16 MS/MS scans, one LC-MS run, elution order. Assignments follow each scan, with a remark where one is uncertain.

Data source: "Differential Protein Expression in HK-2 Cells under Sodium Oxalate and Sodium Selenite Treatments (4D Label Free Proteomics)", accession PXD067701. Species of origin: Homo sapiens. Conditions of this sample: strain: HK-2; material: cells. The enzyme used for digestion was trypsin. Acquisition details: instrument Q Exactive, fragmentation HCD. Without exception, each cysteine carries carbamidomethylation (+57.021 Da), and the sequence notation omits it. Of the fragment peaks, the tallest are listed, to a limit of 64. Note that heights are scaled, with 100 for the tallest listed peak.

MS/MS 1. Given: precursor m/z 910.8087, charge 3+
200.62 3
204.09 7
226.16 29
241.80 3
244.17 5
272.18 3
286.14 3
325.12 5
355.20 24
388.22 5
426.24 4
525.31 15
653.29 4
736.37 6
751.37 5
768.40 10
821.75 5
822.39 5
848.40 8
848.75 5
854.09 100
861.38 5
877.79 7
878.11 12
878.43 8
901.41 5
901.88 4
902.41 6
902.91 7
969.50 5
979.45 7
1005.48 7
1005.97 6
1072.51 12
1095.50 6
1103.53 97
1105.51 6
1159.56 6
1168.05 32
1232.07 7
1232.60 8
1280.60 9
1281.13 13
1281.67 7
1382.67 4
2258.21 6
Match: VAPKEPVEETDRPSPEPSNEAAKPR
Reliability: 0.90
Mods: none; Chemical formula: C116H188N34O42; Calculated monoisotopic mass: 2729.3620 Da; Precursor mass error: +15.5 ppm; Share of listed intensity explained: 51%; Backbone bonds with an ion: 7 of 24; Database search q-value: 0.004; Observed mass: 2729.404 Da
Fragment assignments:
- y23^3, 854.09
- y20^2, 1103.53
- y21^2, 1168.05
- b5, 525.31
- b14^2, 768.40
- y18^2, 1005.48
- y21-17^2, 1159.56
- y9, 969.50
- y2, 272.18

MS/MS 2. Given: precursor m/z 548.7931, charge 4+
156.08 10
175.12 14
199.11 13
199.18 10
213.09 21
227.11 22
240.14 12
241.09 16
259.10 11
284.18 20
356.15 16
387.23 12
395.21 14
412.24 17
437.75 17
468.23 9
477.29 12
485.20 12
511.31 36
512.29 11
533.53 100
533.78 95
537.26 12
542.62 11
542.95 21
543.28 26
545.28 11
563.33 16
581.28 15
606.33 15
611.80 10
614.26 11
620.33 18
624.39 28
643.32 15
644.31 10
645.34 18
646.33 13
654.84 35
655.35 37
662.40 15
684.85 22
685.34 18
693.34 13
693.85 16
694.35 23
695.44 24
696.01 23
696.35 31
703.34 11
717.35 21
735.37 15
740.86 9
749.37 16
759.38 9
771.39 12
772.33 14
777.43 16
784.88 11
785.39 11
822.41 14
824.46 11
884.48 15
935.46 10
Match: LKKEEQQPEEEEALVQHK
Reliability: 0.90
Mods: none; Chemical formula: C94H154N26O34; Calculated monoisotopic mass: 2191.1121 Da; Precursor mass error: +14.2 ppm; Share of listed intensity explained: 25%; Backbone bonds with an ion: 8 of 17; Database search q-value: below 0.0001; Observed mass: 2191.143 Da
Fragment assignments:
- y4, 511.31
- y11^2, 654.84
- y5, 624.39
- y6, 695.44
- b11^2, 684.85
- y2, 284.18
- b10^2, 620.33
- y3, 412.24
- b12^2, 749.37
- b7, 884.48
- y3-17, 395.21
- y11-17^2, 646.33
- y7, 824.46
- b13^2, 784.88
- b10-17^2, 611.80
- b12-17^2, 740.86

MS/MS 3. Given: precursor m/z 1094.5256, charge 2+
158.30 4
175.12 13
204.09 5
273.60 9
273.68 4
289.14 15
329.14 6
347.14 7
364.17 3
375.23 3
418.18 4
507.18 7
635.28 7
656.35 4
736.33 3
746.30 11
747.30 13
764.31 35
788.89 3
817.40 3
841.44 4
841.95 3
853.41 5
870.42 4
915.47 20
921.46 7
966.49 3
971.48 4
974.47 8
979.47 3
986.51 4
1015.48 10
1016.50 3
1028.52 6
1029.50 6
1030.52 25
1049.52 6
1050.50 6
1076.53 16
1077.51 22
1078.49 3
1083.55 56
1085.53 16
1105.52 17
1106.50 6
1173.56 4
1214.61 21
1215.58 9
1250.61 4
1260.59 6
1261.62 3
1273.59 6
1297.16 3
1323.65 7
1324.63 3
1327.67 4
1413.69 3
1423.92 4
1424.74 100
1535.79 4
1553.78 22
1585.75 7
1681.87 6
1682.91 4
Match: CSVCKEPIMPAPGQEETVR
Reliability: 0.99
Mods: only the fixed ones; Chemical formula: C90H150N26O31S3; Calculated monoisotopic mass: 2187.0122 Da; Precursor mass error: +11.1 ppm; Share of listed intensity explained: 62%; Backbone bonds with an ion: 10 of 18; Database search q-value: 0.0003; Observed mass: 2187.037 Da
Fragment assignments:
- y13, 1424.74
- y10, 1083.55
- b6, 764.31
- y14, 1553.78
- y11, 1214.61
- y8, 915.47
- precursor-18^2, 1085.53
- internal-CK, 289.14
- y1, 175.12
- b6-17, 747.30
- b6-18, 746.30
- b8, 974.47
- b4, 507.18
- b3, 347.14
- b5, 635.28
- y16^2, 921.46
- b3-18, 329.14
- y15, 1681.87
- b11, 1273.59
- y15^2, 841.44
- y14-18, 1535.79
- y9, 986.51
- y12, 1327.67
- internal-CKE, 418.18

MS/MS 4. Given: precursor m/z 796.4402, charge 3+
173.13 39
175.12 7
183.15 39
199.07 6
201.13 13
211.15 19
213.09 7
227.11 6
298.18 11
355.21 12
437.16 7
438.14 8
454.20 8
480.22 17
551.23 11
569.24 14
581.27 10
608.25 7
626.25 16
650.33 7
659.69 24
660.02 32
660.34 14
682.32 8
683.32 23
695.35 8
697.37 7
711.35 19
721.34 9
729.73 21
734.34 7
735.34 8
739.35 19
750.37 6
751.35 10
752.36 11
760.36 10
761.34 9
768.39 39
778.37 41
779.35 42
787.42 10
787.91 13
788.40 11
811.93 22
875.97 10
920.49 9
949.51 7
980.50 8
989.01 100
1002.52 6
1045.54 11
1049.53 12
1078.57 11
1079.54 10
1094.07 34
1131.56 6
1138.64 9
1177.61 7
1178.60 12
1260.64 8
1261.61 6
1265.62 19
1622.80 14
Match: SLPLPEKPHKEENSEIVVWR
Reliability: 0.90
Mods: none; Chemical formula: C108H171N29O32; Calculated monoisotopic mass: 2386.2645 Da; Precursor mass error: +14.3 ppm; Share of listed intensity explained: 32%; Backbone bonds with an ion: 9 of 19; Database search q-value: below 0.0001; Observed mass: 2386.299 Da
Fragment assignments:
- y16^2, 989.01
- a2, 173.13
- y18^2, 1094.07
- y13^2, 811.93
- y18^3, 729.73
- y13, 1622.80
- b2, 201.13
- b3, 298.18
- y17^2, 1045.54
- y14^2, 875.97
- y16-17^2, 980.50
- y10, 1260.64
- y17^3, 697.37
- y1, 175.12
- y9, 1131.56
- y8, 1002.52

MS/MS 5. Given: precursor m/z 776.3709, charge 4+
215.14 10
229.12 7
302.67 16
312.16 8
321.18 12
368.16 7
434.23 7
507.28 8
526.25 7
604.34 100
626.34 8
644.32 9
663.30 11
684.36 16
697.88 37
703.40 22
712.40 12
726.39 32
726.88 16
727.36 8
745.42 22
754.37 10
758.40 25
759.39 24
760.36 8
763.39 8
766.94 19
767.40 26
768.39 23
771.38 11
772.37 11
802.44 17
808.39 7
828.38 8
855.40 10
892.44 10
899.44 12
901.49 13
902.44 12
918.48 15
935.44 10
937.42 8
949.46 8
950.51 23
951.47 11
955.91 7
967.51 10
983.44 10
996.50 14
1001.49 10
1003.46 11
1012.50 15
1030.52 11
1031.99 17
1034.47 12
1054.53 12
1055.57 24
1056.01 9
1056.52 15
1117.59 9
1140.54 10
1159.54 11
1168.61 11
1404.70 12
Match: VTEWQQTYTYDSGIHSGANTCVPSVSSK
Reliability: 0.90
Mods: only the fixed ones; Chemical formula: C133H200N36O48S; Calculated monoisotopic mass: 3101.4036 Da; Precursor mass error: +16.4 ppm; Share of listed intensity explained: 22%; Backbone bonds with an ion: 6 of 27; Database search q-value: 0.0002; Observed mass: 3101.454 Da
Fragment assignments:
- y6, 604.34
- y7, 703.40
- y6^2, 302.67
- y3, 321.18
- b6, 772.37
- b7-18, 855.40
- b5, 644.32
- b3-18, 312.16
- y5, 507.28
- y15-18^2, 763.39

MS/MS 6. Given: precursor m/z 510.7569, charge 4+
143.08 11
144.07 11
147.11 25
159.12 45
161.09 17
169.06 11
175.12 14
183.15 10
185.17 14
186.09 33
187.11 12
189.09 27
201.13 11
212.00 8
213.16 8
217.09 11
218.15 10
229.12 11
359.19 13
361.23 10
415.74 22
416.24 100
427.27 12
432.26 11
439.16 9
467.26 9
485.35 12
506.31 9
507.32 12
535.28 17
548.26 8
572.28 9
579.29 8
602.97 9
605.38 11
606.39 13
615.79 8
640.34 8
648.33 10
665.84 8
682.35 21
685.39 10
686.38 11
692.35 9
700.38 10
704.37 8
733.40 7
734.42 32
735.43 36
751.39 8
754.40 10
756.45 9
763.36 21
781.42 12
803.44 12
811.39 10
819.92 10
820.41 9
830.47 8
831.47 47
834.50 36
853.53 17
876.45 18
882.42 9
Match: DTQDHLAVFHLDSEASVR
Reliability: 0.90
Mods: none; Chemical formula: C87H134N26O31; Calculated monoisotopic mass: 2038.9708 Da; Precursor mass error: +13.5 ppm; Share of listed intensity explained: 14%; Backbone bonds with an ion: 8 of 17; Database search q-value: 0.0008; Observed mass: 2038.998 Da
Fragment assignments:
- a2, 189.09
- y7, 763.36
- y8, 876.45
- y1, 175.12
- y4, 432.26
- b2, 217.09
- y3, 361.23
- y6, 648.33
- y10-17^2, 572.28
- y12^2, 665.84

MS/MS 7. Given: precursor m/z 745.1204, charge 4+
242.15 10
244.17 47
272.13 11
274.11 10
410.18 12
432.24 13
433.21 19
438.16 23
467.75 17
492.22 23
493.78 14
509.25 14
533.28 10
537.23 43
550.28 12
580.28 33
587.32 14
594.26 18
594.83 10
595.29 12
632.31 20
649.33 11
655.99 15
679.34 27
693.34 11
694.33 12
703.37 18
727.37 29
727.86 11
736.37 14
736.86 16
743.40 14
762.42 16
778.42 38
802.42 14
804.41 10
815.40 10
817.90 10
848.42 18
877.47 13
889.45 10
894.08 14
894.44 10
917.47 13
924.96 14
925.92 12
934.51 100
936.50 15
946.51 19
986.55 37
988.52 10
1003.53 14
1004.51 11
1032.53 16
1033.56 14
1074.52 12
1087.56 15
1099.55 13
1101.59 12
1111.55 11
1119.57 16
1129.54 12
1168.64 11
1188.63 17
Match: LGKPSAHASQSFCESSSETPFHFTLPK
Reliability: 0.60
Observed mass: 2976.452 Da
Fragment assignments:
- y2, 244.17
- y8, 986.55
- b8, 762.42
- y8^2, 493.78
- b5^2, 242.15

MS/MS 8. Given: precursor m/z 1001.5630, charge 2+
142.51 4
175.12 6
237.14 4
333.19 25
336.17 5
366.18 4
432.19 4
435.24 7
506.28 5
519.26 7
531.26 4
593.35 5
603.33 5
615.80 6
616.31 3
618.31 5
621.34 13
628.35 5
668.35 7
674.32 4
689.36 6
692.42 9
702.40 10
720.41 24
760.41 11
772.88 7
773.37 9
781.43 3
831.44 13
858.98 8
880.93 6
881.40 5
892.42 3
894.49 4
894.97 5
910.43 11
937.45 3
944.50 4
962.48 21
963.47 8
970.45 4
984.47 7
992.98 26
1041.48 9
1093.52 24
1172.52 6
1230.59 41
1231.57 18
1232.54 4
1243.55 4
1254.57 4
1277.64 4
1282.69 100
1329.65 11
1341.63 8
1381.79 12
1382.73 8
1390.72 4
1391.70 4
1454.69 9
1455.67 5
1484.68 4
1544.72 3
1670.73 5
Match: ITAPTHVPLQYIGPNQPR
Reliability: 0.90
Mods: none; Chemical formula: C91H144N26O25; Calculated monoisotopic mass: 2001.0796 Da; Precursor mass error: +15.9 ppm; Share of listed intensity explained: 36%; Backbone bonds with an ion: 8 of 17; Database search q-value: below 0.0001; Observed mass: 2001.111 Da
Fragment assignments:
- y11, 1282.69
- b7, 720.41
- b6, 621.34
- y12, 1381.79
- b7-18, 702.40
- a7, 692.42
- y15^2, 858.98
- internal-PTHV, 435.24
- y6, 668.35
- y1, 175.12
- b6-18, 603.33
- internal-PTH, 336.17
- a6, 593.35
- y8, 944.50
- y16^2, 894.49
- y7, 781.43
Probable co-eluting peptide: ELSESQVHMMAAAVADGTR (2+, m/z 1001.99): y3 333.19, y5 519.26, y7 689.36, y8 760.41, b7 773.37, y9 831.44, b8 910.43, y10 962.48, b9 1041.48, y11 1093.52, b10 1172.52, y12 1230.59, b11 1243.55, y13 1329.65

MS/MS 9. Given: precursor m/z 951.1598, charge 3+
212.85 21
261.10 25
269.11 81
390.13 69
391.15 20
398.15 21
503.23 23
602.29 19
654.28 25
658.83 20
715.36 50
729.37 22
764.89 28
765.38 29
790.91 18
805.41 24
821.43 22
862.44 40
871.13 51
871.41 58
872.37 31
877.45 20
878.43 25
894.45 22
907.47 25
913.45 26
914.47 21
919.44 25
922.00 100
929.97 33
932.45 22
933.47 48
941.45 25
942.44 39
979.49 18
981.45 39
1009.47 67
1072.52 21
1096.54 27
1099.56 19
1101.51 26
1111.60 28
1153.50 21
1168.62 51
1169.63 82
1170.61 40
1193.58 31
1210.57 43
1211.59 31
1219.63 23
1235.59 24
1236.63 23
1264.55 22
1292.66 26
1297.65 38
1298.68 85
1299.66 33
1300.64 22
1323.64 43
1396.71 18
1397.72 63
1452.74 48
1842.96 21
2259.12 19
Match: MHEQQFAHPPLLVLNSFGPHGMHVK
Reliability: 0.99
Mods: none; Chemical formula: C130H195N37O32S2; Calculated monoisotopic mass: 2850.4210 Da; Precursor mass error: +12.8 ppm; Share of listed intensity explained: 30%; Backbone bonds with an ion: 14 of 24; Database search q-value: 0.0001; Observed mass: 2850.458 Da
Fragment assignments:
- y17^2, 922.00
- b2, 269.11
- b12^2, 715.36
- y12, 1323.64
- y11, 1210.57
- y8, 862.44
- y11-17, 1193.58
- b7, 872.37
- b13^2, 764.89
- y10, 1096.54
- b16-17^2, 913.45
- b5, 654.28
- y24^3, 907.47
- y7, 805.41
- b14^2, 821.43
- b16, 1842.96
- b19^2, 1072.52
- b3, 398.15

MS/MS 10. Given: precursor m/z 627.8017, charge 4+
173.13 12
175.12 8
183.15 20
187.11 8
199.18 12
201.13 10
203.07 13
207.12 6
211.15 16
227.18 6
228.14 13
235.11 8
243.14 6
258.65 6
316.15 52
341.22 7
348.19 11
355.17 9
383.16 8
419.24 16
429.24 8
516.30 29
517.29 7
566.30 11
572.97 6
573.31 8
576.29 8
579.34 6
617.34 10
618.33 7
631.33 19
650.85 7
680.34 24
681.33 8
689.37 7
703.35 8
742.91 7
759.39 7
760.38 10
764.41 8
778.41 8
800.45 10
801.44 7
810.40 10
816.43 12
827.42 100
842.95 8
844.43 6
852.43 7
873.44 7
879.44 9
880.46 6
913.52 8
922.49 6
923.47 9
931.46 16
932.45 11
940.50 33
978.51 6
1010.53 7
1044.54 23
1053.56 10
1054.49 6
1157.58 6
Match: VTYHPDGPEGQAYDVDFTPPFR
Reliability: 0.90
Mods: none; Chemical formula: C115H158N28O36; Calculated monoisotopic mass: 2507.1394 Da; Precursor mass error: +15.3 ppm; Share of listed intensity explained: 15%; Backbone bonds with an ion: 8 of 21; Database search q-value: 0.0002; Observed mass: 2507.178 Da
Fragment assignments:
- y4, 516.30
- y3, 419.24
- a2, 173.13
- b2, 201.13
- y5, 617.34
- y7, 879.44
- y6, 764.41
- y1, 175.12
- y4^2, 258.65
- y8, 978.51

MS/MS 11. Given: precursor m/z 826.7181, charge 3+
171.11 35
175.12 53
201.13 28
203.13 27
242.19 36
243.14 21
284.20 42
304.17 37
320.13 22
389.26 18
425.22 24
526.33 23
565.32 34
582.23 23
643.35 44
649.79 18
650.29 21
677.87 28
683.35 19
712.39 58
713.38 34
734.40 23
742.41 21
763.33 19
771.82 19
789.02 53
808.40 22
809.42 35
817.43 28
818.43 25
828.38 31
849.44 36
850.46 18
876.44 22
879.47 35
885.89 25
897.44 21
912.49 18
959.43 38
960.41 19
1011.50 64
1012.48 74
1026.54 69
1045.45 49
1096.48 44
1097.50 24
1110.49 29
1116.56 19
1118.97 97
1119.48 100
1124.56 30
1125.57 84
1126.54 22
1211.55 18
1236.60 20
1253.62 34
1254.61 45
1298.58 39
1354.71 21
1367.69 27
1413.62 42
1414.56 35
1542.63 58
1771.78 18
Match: IKFGDFDIEDSDSCHFNYLR
Reliability: 0.99
Mods: only the fixed ones; Chemical formula: C110H156N28O36S; Calculated monoisotopic mass: 2477.0958 Da; Precursor mass error: +14.8 ppm; Share of listed intensity explained: 37%; Backbone bonds with an ion: 14 of 19; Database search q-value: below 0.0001; Observed mass: 2477.132 Da
Fragment assignments:
- y18^2, 1118.97
- y12, 1542.63
- y5, 712.39
- y19^3, 789.02
- y1, 175.12
- y17^2, 1045.45
- y11, 1413.62
- y10, 1298.58
- y15^2, 959.43
- b2, 242.19
- y6, 849.44
- y4, 565.32
- y13^2, 828.38
- y18-17^2, 1110.49
- y14^2, 885.89
- y6^2, 425.22
- internal-FGD, 320.13
- y10^2 iso1, 650.29
- y12^2, 771.82
- y9, 1211.55
- y10^2, 649.79
- b3, 389.26

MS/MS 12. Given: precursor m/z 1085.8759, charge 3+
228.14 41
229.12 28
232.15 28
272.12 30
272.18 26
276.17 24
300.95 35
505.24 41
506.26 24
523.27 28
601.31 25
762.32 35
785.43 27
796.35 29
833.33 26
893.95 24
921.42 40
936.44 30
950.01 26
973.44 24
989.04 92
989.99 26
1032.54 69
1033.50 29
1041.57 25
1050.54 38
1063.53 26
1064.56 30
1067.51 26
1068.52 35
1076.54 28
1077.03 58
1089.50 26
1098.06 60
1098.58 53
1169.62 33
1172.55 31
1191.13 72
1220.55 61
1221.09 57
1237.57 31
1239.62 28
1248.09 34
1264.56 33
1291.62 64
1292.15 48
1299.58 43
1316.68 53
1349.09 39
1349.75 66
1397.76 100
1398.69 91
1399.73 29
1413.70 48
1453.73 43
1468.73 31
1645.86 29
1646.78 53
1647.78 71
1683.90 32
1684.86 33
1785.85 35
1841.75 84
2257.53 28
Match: EVTTGADSNGEMSPAELLHFQQQQALQVAR
Reliability: 0.60
Observed mass: 3254.606 Da
Fragment assignments:
- y17^2, 989.04
- y18^2, 1032.54
- y23^2, 1291.62
- y19^2, 1098.06
- y11, 1316.68
- y12, 1453.73
- y22^2, 1248.09
- y10, 1169.62
- y22-17^2, 1239.62
- y2-17, 229.12
- y9, 1041.57

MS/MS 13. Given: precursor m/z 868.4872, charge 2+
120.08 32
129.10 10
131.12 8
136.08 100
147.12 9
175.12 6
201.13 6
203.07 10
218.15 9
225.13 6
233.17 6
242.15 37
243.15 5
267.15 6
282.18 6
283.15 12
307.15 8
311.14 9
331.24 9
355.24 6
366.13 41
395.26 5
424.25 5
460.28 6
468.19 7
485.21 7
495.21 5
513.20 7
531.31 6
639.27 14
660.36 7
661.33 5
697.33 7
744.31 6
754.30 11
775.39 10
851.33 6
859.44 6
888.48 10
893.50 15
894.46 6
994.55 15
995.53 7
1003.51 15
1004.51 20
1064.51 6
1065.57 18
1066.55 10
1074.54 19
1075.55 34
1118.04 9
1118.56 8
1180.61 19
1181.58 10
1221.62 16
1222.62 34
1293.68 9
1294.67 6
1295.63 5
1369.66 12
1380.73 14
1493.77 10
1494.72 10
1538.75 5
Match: VAAISLM(ox)FSTGSLIGPR
Reliability: 0.90
Mods: oxidation on M7; Chemical formula: C77H130N20O23S; Calculated monoisotopic mass: 1734.9338 Da; Precursor mass error: +15.0 ppm; Share of listed intensity explained: 13%; Backbone bonds with an ion: 5 of 16; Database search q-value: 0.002; Observed mass: 1734.960 Da
Fragment assignments:
- b3, 242.15
- imm. F, 120.08
- b12, 1181.58
- y1, 175.12
- b13, 1294.67
- b4, 355.24
- b5-18, 424.25

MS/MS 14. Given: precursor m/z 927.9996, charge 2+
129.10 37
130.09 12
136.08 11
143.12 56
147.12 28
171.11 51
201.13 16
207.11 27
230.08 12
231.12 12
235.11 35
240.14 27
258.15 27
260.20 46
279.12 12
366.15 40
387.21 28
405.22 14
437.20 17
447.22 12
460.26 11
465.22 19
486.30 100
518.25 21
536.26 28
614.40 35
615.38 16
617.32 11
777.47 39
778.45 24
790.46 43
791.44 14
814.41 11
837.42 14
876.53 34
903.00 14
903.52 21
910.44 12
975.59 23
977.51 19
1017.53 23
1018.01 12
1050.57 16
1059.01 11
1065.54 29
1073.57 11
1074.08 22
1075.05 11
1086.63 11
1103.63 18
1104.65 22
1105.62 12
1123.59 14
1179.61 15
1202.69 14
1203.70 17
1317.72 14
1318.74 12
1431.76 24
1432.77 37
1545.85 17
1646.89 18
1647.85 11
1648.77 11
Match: DLFGDKEFLPQSAFLK
Reliability: 0.90
Mods: none; Chemical formula: C88H131N19O25; Calculated monoisotopic mass: 1853.9564 Da; Precursor mass error: +15.2 ppm; Share of listed intensity explained: 15%; Backbone bonds with an ion: 3 of 15; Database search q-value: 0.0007; Observed mass: 1853.985 Da
Fragment assignments:
- y2, 260.20
- y7, 790.46
- y1-18, 129.10
- b9, 1065.54
- y1, 147.12
- a2, 201.13
- y1-17, 130.09

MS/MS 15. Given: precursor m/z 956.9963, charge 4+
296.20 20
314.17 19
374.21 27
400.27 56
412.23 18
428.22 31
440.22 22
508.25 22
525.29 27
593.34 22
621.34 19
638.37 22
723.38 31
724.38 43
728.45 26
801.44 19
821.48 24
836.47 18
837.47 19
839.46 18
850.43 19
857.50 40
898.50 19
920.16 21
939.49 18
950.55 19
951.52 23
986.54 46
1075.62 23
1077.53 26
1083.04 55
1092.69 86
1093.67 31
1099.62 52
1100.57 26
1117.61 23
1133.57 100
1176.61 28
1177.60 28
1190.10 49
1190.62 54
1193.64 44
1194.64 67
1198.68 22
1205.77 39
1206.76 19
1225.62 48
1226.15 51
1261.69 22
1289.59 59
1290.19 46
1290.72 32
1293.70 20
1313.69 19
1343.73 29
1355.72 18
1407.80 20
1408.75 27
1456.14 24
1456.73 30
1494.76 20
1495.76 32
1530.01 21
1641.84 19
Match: VVDNPIYLSDMGAALTGAESHELQDVLEETNIPKR
Reliability: 0.90
Mods: none; Chemical formula: C165H266N44O58S; Calculated monoisotopic mass: 3823.8938 Da; Precursor mass error: +16.3 ppm; Share of listed intensity explained: 32%; Backbone bonds with an ion: 12 of 34; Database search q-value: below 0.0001; Observed mass: 3823.956 Da
Fragment assignments:
- y20^2, 1133.57
- y3, 400.27
- y19^2, 1083.04
- y9, 1099.62
- y21^2, 1190.10
- y22^2, 1225.62
- y8, 986.54
- b4, 428.22
- internal-PIY, 374.21
- y6, 728.45
- y10, 1198.68
- internal-DNPI, 440.22
- b5-17, 508.25
- y11, 1313.69
- b6-17, 621.34
- y30-18^2, 1641.84
- b3, 314.17
- y7-18, 839.46

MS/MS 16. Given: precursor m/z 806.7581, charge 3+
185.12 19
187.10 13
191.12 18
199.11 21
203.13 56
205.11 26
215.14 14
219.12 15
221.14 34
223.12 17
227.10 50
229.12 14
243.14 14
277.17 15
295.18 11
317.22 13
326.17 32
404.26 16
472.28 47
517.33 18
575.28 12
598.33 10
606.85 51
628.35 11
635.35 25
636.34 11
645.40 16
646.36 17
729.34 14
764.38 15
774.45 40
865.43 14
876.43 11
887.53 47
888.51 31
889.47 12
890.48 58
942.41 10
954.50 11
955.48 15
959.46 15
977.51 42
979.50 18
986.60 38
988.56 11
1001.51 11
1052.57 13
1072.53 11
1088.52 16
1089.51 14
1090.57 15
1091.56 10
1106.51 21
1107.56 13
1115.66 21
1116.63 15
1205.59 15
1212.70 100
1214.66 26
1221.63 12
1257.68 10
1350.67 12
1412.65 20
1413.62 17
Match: ELADVLDAQIEMLSPFEAVATR
Reliability: 0.90
Mods: none; Chemical formula: C106H172N26O36S; Calculated monoisotopic mass: 2417.2148 Da; Precursor mass error: +15.6 ppm; Share of listed intensity explained: 15%; Backbone bonds with an ion: 8 of 21; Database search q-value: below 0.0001; Observed mass: 2417.252 Da
Fragment assignments:
- y8, 890.48
- y9, 977.51
- y6, 646.36
- y10, 1090.57
- b9, 955.48
- b2, 243.14
- a2, 215.14
- y11, 1221.63
- y12, 1350.67
- y6-18, 628.35
Probable co-eluting peptide: LDLGSNEFTEVPEVLEQLSGLK (3+, m/z 806.43): b2 229.12, y3 317.22, y5 517.33, b7 729.34, y9 986.60